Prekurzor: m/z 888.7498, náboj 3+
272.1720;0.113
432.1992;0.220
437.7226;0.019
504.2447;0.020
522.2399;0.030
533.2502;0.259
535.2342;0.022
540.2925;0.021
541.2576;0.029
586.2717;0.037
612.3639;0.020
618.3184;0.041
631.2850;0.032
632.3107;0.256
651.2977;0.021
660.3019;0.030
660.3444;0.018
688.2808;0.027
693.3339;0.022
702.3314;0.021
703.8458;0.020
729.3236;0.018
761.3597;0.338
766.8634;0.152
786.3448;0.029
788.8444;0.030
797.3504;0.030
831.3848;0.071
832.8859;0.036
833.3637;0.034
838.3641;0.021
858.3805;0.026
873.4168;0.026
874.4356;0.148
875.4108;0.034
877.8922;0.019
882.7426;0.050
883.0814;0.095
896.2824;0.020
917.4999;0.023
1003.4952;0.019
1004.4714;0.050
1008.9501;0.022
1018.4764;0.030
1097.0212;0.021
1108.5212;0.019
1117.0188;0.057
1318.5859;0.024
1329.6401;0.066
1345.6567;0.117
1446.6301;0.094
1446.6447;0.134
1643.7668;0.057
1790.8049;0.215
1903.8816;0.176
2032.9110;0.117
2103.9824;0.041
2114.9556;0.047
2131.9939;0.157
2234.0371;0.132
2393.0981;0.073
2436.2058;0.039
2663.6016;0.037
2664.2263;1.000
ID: TLQENKEDLFQGEEELEVTC(+57.02)PR 99%
Calculated monoisotopic mass: 2663.2385 Da | Mass error: -4.1 ppm | Share of listed intensity explained: 80% | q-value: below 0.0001 | Source protein: Disulfide bond chaperones of the HSP33 family-like protein (Amuc_1025, B2UQW6) | Protein's organism: Akkermansia muciniphila | Precursor neutral mass: 2663.228 Da | Residues whose order the peaks leave open: T1-E4, K6-L9, P21-R22
Fragment annotation:
- 272.1720: y2+ +PR
- 432.1992: y3+ +C(+57.02)
- 533.2502: y4+ +T
- 632.3107: y5+ +V
- 761.3597: y6+ +E
- 874.4356: y7+ +L
- 437.7226: y7++
- 1003.4952: y8+ +E
- 631.2850: y10++ +EE
- 1318.5859: y11+ +G
- 1446.6447: y12+ +Q
- 797.3504: y13++ +F
- 1097.0212: y18++
- 586.2717: b5+
- 702.3314: b12++
- 766.8634: b13++ +E
- 831.3848: b14++ +E
- 1790.8049: b15+ +E
- 1903.8816: b16+ +L
- 2032.9110: b17+ +E
- 2131.9939: b18+ +V
- 1117.0188: b19++ +T
- 2393.0981: b20+ +C(+57.02)
- 651.2977: y11-NH3++
- 788.8444: y13-NH3++
- 1329.6401: b11-NH3+
- 693.3339: b12-H2O++
- 1643.7668: b14-H2O+
- 2114.9556: b18-NH3+
- 1108.5212: b19-NH3++
- 2103.9824: a18+
- 882.7426: precursor-H2O+++
- 883.0814: precursor-NH3+++
- 2664.2263: precursor+
- 504.2447: internal-DLFQ

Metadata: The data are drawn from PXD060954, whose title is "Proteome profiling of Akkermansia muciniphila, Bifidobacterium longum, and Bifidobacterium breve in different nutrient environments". Origin (species): Akkermansia muciniphila ATCC BAA-835. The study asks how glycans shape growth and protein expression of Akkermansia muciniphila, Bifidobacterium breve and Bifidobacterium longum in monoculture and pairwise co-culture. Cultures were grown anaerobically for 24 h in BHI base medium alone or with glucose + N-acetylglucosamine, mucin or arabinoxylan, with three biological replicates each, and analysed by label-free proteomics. Conditions of this sample: strain: ATCC BAA-835; treatment: monoculture; medium: BHI base medium; material: cell pellet; time: 24 h. The sample was digested using trypsin. The spectra were recorded on timsTOF Pro.